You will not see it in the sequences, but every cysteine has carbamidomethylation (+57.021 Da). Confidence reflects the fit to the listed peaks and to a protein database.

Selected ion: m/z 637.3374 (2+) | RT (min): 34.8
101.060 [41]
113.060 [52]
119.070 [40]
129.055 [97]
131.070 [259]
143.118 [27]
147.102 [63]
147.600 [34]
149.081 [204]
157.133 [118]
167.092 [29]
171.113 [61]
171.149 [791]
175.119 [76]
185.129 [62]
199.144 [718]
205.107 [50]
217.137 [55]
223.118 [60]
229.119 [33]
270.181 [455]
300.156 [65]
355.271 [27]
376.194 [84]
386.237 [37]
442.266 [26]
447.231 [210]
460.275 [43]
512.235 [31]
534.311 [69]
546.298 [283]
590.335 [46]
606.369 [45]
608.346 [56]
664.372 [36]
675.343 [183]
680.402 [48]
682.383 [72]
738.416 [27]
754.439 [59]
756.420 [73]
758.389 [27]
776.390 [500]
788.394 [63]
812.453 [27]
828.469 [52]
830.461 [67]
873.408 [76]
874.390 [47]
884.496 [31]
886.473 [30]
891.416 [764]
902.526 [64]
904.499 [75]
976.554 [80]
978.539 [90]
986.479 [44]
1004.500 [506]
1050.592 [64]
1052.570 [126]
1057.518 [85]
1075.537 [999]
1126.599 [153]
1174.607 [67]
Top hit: VVALDTEVASNR 99%
PTMs: none; Calculated mass: 1272.6674 Da; Error: -5.6 ppm; Matched intensity: 70%; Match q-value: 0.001; Protein match: Low-density lipoprotein receptor (LDLR, P01130); Organism: Homo sapiens; Neutral mass: 1272.660 Da
Peak annotations:
m/z 175.12: y1
m/z 376.19: y3
m/z 447.23: y4
m/z 546.30: y5
m/z 675.34: y6
m/z 776.39: y7
m/z 891.42: y8
m/z 1004.50: y9
m/z 1075.54: y10
m/z 1174.61: y11
m/z 199.14: b2
m/z 270.18: b3
m/z 873.41: y8-H2O
m/z 874.39: y8-NH3
m/z 1057.52: y10-H2O
m/z 171.15: a2
m/z 143.12: int VA-CO
m/z 157.13: int AL-CO
m/z 171.11: int VA
m/z 185.13: int AL
m/z 229.12: int LD
m/z 300.16: int ALD

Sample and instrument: Sample from Homo sapiens. Recorded for this sample: material: cultured cells incubated with human plasma; treatment: human plasma and biotin (TurboID proximity labeling); extract: streptavidin pull-down of biotinylated proteins. The enzyme used for digestion was trypsin. Note that the data were acquired on Q Exactive with HCD fragmentation.